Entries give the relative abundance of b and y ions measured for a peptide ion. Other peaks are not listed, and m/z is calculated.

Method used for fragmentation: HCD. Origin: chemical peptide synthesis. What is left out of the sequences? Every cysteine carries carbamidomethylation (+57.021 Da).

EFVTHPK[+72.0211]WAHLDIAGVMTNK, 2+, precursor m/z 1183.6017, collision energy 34
147.113	291	y1+
261.156	661	y2+
277.118	466	b2+
362.203	674	y3+
493.244	785	y4+
614.293	666	b5+
649.334	406	y6+
653.322	270	b10++
720.371	342	y7+
767.378	999	b12++
823.920	299	b13++
859.438	429	b14++
887.949	467	b15++
911.462	334	b7+
937.483	311	b16++
1168.579	613	b9+
1305.637	380	b10+
1533.749	281	b12+
1752.910	669	y15+

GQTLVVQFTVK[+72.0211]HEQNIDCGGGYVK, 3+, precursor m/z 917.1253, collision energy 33
147.113	313	y1+
186.087	999	b2+
246.181	263	y2+
287.135	846	b3+
400.219	258	b4+
409.245	93	y3+
466.266	143	y4+
499.287	153	b5+
523.287	109	y5+
580.309	207	y6+
1252.597	42	b22++

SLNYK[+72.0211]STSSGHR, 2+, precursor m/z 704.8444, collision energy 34
175.119	129	y1+
201.123	224	b2+
312.178	34	y2+
315.166	258	b3+
369.199	62	y3+
456.231	89	y4+
466.233	35	y8++
478.230	185	b4+
543.263	164	y5+
547.765	64	y9++
604.786	63	y10++
644.311	260	y6+
661.328	31	y11++
678.346	29	b5+
731.343	999	y7+
765.378	5	b6+
931.459	619	y8+
1094.522	331	y9+
1208.565	240	y10+
1234.570	4	b11+